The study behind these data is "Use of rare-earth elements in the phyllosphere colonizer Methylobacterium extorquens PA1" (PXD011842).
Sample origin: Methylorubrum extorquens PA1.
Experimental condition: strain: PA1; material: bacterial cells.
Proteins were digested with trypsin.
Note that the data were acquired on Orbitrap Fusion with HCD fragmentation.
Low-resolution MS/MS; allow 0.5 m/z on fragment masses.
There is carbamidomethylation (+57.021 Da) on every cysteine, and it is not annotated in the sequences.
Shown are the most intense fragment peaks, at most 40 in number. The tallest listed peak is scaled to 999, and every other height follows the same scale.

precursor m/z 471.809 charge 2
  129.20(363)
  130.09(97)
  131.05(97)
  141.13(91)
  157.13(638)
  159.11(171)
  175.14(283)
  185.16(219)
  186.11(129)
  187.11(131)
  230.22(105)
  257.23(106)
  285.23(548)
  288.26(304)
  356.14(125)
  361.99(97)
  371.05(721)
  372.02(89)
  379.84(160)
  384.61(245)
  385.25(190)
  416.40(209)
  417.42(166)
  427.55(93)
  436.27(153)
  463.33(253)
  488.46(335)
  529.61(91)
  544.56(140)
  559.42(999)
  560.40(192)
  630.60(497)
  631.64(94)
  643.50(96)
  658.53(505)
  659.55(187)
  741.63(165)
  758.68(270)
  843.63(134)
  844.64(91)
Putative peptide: ALQTILKR - very strong, 99%
Modified residues: none
Calculated mass: 941.6022 Da
Cleavages seen: 6 of 7
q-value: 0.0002
Protein: Uncharacterized protein (BK022_25520, A0A1S1P0E1)
Residues: 61-68
Observed mass: 941.603 Da
Residues the ladder does not order: L6-K7
Ion assignments:
157.13  a2+
175.14  y1+
185.16  b2+
285.23  a3+
379.84  y6++
416.40  y3+
436.27  y7++
529.61  y4+
630.60  y5+
631.64  y5+ iso1
741.63  y6-NH3+
758.68  y6+